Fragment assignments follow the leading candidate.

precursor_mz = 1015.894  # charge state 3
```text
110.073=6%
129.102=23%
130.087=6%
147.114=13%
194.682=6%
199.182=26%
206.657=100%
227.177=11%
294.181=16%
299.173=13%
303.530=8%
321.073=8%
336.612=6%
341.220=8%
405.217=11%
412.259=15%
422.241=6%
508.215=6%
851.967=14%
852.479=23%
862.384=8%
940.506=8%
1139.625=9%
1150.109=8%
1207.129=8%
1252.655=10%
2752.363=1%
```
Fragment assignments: 147.114 [y_1]; 294.181 [y_2]; 422.241 [y_3]; 1139.625 [y_20 2+]; 940.506 [y_25 3+]; 227.177 [b_2]; 341.220 [b_3]; 412.259 [b_4]; 1150.109 [b_21 2+]; 129.102 [y_1-H2O]; 130.087 [y_1-NH3]; 405.217 [y_3-NH3]; 1252.655 [y_22-NH3 2+]; 199.182 [a_2]; 299.173 [int(INA)]
Call: LINALQDLKVEYDGTVRSPEGIIVQFK
Estimated confidence: 90%
Other possibilities: none found
Mods: none
Elemental formula: C138H225N35O42
Monoisotopic mass: 3044.6546 Da
Explained intensity: 49%
Bonds covered: 8 of 26
Measured neutral mass: 3044.660 Da
Order not fixed by the main ion series: L5-D7, L8-G21, I22-V24

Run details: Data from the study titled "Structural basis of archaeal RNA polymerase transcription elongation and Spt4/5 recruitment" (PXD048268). The sample was obtained from Pyrococcus furiosus. Sample details: material: His-tag affinity eluate from cell lysate; genotype: His-tagged rpoD (RNA polymerase subunit D); treatment: pulldown bait: His-tagged RNA polymerase; time: 12 hours growth; medium: half-strength SME with yeast extract, peptone, pyruvate; setting: 95 °C, anaerobic. Digested with trypsin. The measurements were made on Q Exactive HF.